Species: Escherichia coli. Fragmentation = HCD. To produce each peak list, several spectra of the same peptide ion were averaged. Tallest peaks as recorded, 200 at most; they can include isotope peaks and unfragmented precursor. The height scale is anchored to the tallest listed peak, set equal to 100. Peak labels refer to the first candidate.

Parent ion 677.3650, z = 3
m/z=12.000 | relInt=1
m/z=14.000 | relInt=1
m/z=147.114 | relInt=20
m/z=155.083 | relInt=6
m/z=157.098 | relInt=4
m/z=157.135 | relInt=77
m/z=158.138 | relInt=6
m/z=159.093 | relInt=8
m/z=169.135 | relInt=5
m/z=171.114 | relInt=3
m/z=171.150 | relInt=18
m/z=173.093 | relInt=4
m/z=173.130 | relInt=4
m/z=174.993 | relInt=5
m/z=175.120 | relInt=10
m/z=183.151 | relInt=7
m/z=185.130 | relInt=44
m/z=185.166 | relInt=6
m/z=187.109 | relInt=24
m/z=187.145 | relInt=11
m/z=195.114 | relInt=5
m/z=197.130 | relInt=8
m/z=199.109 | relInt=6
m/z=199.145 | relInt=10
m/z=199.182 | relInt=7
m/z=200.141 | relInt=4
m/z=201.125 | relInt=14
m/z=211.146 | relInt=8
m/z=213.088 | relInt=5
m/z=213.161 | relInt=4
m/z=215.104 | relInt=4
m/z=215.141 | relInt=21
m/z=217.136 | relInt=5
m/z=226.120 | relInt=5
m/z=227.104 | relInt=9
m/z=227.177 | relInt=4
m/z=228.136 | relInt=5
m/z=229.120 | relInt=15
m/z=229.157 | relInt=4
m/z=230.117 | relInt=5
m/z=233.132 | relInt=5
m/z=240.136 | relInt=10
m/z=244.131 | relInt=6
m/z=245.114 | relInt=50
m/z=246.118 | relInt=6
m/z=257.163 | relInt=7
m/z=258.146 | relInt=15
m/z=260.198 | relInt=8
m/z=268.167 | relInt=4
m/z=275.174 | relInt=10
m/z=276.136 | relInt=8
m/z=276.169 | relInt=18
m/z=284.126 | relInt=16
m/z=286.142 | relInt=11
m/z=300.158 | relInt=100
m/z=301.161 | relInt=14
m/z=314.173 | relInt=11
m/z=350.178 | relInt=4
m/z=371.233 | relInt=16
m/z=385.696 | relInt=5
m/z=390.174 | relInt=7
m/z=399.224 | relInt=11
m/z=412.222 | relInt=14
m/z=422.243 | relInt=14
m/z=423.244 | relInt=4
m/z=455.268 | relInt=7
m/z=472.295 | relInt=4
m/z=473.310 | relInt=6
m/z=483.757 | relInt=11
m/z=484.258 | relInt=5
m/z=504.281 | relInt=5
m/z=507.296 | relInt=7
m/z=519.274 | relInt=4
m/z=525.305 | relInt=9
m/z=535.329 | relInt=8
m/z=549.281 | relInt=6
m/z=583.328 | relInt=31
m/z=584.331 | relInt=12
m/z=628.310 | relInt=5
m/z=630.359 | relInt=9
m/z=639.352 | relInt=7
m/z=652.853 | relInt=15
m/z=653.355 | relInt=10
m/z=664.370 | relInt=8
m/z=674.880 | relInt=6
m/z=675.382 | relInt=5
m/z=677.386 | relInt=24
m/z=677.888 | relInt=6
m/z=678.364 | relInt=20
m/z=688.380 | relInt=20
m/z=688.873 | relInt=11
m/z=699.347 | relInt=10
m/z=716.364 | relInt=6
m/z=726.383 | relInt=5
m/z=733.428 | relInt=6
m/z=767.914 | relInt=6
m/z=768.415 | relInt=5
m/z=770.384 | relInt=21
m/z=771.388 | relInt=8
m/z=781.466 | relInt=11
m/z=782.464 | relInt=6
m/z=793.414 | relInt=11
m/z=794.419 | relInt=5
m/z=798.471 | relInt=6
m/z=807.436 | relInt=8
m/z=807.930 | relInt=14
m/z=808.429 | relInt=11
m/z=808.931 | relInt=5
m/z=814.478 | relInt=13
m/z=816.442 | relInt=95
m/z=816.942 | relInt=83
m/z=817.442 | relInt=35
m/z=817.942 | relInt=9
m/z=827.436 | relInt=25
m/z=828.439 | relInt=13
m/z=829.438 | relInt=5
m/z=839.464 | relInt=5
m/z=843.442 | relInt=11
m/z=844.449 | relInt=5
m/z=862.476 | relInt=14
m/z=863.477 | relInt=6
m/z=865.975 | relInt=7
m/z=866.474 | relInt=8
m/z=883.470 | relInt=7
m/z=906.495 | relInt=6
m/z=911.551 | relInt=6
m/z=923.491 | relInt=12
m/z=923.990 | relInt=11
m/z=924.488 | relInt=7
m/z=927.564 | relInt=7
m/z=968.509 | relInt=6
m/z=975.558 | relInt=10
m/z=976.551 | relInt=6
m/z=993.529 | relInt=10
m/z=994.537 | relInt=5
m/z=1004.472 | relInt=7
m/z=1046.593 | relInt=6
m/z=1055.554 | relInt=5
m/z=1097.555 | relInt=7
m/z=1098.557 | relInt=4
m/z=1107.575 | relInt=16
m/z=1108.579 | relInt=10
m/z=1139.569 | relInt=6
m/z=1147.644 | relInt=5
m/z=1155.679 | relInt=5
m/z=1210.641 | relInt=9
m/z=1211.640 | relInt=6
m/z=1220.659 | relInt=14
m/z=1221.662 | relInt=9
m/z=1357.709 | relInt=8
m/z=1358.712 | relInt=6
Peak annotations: b3 (300.158), y14(2+) (816.442), y14(2+) 13C (816.942), a2 (157.135), b2 (185.130), y14(2+) 13C2 (817.442), y1 (147.114), y9 (1107.575), a4 (371.233), int(PGE) (284.126), y2-17 (258.146), y3 (422.243), b3 13C (301.161), int(PGEK) (412.222), y14-17(2+) (807.930), y10 (1220.659), y14-17(2+) 13C (808.429), b4 (399.224), y6 (793.414), y8 (993.529), y2 (275.174), y9 13C (1108.579), int(PGEKL) (525.305), y14(2+) 13C3 (817.942), y10 13C (1221.662), y15(2+) 13C (866.474), y5 (664.370), y14-18(2+) (807.436), y4 (535.329), y15(2+) (865.975), y2-18 (257.163), int(PGEKLN) (639.352), y13(2+) (767.914), y11(2+) (674.880), a2 13C (158.138), y7 (906.495), y13(2+) 13C (768.415), y8 13C (994.537), y14-17(2+) 13C2 (808.931), y6 13C (794.419), y11(2+) 13C (675.382), y4(2+) (268.167), y3 13C (423.244)
Sequences that fit:
* AIDVPGEKLNSLEELFQK (99%)
Modifications: none; Monoisotopic mass: 2029.0732 Da; Explained intensity: 45%; Bonds covered: 15 of 17; Source protein: Bacterial non-heme ferritin-like protein (ftnB, P0A9A2); Position in protein: 72-89; Species: Escherichia coli; Order not shown by the fragments: A1-I2, G6-E7